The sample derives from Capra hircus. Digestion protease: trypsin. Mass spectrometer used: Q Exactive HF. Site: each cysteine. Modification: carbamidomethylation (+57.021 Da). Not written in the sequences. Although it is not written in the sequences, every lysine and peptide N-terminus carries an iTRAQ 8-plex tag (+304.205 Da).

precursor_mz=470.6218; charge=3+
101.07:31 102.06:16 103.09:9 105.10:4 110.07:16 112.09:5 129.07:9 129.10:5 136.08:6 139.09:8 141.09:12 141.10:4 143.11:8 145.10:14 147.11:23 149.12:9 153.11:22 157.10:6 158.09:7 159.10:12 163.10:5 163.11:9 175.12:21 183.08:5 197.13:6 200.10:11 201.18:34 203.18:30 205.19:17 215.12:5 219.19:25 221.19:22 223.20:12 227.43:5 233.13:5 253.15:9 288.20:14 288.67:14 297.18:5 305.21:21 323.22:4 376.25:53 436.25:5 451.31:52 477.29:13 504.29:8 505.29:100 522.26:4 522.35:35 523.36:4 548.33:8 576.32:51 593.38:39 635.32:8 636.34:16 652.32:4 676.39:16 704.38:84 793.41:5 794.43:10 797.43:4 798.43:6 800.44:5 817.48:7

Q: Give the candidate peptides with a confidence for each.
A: AEAQIAAK, high

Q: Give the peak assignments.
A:
- Q immonium, 101.07
- E immonium, 102.06
- int(AQ), 200.10
- whole tag, 305.21
- b1, 376.25
- y1, 451.31
- a2, 477.29
- b2, 505.29
- y2, 522.35
- a3, 548.33
- b3, 576.32
- y3, 593.38
- a4, 676.39
- b4, 704.38
- b5-NH3, 800.44